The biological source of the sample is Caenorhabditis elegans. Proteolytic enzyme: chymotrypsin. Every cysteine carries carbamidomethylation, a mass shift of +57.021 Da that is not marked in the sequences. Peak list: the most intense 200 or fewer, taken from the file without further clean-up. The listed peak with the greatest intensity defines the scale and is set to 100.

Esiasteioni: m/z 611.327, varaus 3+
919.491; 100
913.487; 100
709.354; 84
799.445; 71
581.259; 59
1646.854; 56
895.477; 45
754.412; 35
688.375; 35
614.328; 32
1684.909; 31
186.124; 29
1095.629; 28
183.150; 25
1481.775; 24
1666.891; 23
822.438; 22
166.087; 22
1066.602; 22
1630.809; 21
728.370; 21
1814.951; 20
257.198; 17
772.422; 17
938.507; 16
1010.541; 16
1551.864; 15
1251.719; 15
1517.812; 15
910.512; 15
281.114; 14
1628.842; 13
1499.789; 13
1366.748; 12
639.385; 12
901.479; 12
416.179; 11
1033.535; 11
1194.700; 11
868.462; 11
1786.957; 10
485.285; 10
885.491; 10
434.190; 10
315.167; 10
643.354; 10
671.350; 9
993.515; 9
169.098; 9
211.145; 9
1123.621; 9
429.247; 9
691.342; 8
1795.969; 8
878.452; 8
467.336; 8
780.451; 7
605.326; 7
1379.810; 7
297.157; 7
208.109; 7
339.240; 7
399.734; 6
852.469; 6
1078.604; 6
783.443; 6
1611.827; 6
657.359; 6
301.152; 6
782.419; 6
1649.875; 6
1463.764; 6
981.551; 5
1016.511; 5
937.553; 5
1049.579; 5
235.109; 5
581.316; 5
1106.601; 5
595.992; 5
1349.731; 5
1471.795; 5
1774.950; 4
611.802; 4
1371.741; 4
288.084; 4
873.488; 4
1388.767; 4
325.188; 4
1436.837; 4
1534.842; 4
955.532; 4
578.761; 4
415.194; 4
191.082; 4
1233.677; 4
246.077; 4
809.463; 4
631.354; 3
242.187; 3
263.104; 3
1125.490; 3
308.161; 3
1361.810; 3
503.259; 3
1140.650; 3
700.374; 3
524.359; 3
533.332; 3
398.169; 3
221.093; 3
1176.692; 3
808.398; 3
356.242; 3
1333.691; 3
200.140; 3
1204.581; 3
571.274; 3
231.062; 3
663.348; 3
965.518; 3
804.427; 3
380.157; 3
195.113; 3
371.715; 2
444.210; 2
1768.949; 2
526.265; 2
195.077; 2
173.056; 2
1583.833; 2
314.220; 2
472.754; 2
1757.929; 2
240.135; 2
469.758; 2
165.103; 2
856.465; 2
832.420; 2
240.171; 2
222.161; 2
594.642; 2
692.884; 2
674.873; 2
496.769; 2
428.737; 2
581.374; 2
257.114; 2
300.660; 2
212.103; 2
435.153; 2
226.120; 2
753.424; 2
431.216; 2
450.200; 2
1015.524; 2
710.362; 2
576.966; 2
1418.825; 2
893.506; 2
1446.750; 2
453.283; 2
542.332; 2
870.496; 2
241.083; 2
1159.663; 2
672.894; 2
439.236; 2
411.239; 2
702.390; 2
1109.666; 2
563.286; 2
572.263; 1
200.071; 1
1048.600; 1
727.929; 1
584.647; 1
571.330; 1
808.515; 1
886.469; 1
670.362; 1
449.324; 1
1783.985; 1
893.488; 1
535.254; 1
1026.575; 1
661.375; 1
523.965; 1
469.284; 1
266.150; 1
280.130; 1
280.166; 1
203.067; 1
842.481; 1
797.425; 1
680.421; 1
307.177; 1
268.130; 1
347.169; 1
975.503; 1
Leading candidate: GKEERAKNPIKKGDDF (near certain)
Mods: none
Elemental formula: C79H130N24O26
Monoisotopic mass: 1830.9588 Da
Bond coverage: 15 of 15
Organism: Caenorhabditis elegans
Measured neutral mass: 1830.959 Da
Stretches of unproven order: none
Fragment assignments:
m/z 919.49: y8
m/z 913.49: b8
m/z 709.35: y6
m/z 799.45: b7
m/z 581.26: y5
m/z 1646.85: y14
m/z 895.48: b8-H2O
m/z 186.12: b2
m/z 1095.63: a10
m/z 183.15: internal-PI-CO
m/z 1666.89: b15
m/z 822.44: y7
m/z 166.09: y1
m/z 257.20: internal-KK
m/z 1010.54: b9
m/z 1551.86: b14
m/z 1251.72: b11
m/z 1517.81: y13
m/z 281.11: y2
m/z 1628.84: y14-H2O
m/z 1499.79: y13-H2O
m/z 639.39: internal-PIKKGD
m/z 901.48: y8-H2O
m/z 416.18: internal-KGDD
m/z 1033.54: y9
m/z 485.29: internal-ERAK
m/z 885.49: a8
m/z 315.17: b3
m/z 643.35: a6
m/z 671.35: b6
m/z 993.52: b9-NH3
m/z 169.10: b2-NH3
m/z 211.15: internal-PI
m/z 1123.62: b10
m/z 429.25: internal-KKGD
m/z 691.34: y6-H2O
m/z 467.34: internal-PIKK
m/z 605.33: parent-H2O 3+
m/z 1379.81: b12
m/z 297.16: b3-H2O
m/z 339.24: internal-PIK
m/z 301.15: internal-KGD
m/z 782.42: b7-NH3
m/z 1649.88: b15-NH3
m/z 1016.51: y9-NH3
m/z 581.32: y10 2+
m/z 1106.60: b10-NH3
m/z 1774.95: y15
m/z 1371.74: y12-NH3
m/z 288.08: internal-GDD
m/z 1388.77: y12
m/z 325.19: internal-NPI
m/z 1436.84: b13
m/z 1534.84: b14-NH3
m/z 415.19: internal-EER
m/z 242.19: internal-IK
m/z 263.10: y2-H2O
m/z 1361.81: b12-H2O
m/z 524.36: internal-PIKKG
m/z 356.24: internal-RAK
m/z 200.14: internal-AK
m/z 231.06: internal-DD
m/z 804.43: y7-H2O
m/z 444.21: b4
m/z 173.06: internal-GD
m/z 314.22: internal-KKG
m/z 1757.93: y15-NH3
m/z 496.77: b9-H2O 2+
m/z 300.66: b5 2+
m/z 212.10: internal-NP
m/z 435.15: y4-H2O
m/z 1015.52: y9-H2O
m/z 710.36: y6 isotope
m/z 1418.83: b13-H2O
m/z 453.28: internal-KNPI
m/z 411.24: internal-AKNP
m/z 203.07: internal-DD-CO